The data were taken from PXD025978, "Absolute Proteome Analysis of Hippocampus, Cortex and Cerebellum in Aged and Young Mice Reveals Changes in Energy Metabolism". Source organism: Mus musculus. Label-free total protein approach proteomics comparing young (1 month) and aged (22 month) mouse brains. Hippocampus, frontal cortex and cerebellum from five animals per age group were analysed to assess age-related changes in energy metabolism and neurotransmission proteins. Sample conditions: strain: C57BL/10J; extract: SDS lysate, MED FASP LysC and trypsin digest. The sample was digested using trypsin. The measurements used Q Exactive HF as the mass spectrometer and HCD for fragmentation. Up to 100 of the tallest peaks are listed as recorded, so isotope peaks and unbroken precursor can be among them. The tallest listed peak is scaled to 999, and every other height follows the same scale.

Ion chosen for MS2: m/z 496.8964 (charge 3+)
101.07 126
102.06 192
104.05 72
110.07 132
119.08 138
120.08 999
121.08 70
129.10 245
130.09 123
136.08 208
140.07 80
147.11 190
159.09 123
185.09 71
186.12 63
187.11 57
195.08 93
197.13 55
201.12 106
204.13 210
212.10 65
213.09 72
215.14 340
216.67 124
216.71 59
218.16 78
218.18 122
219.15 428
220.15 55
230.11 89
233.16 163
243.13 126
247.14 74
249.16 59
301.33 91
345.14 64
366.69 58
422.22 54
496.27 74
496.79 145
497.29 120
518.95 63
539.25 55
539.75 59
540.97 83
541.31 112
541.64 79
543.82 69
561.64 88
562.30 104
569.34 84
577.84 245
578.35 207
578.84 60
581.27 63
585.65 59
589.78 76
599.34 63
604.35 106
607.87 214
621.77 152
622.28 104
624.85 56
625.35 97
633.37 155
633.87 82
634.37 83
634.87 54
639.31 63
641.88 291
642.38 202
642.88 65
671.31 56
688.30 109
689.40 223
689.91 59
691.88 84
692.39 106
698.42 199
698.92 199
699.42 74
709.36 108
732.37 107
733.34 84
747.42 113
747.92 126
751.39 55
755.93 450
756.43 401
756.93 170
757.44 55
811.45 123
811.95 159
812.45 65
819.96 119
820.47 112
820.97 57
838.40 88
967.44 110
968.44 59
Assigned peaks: y1 +K at 147.11, y2 +G at 204.13, y5 +SRD at 562.30, y6 +F at 709.36, y7 +E at 838.40, y8 +E at 967.44, y10++ +M[Oxidation]Q at 621.77, y11++ +V at 671.31, b2 +FV at 247.14, y1-H2O at 129.10, y1-NH3 at 130.09, y2-H2O at 186.12, y2-NH3 at 187.11, y9-H2O++ at 539.25, y9-NH3++ at 539.75, y10-CH4SO++ at 589.78, y11-CH4SO++ at 639.31, a2 at 219.15, Q immonium at 101.07, E immonium at 102.06, M immonium at 104.05, F immonium at 120.08, F immonium isotope at 121.08, a2 isotope at 220.15, y10++ isotope at 622.28, y8 isotope at 968.44
Best match: FVM[Oxidation]QEEFSRDGK
Est. probability: 0.99
Mass error: -2.8 ppm | Bond coverage: 8 of 11 | From protein: Protein disulfide-isomerase A3 (Pdia3, P27773) | Location: 336-347 | Observed mass: 1487.667 Da | Order taken from the database: M3-Q4, S8-D10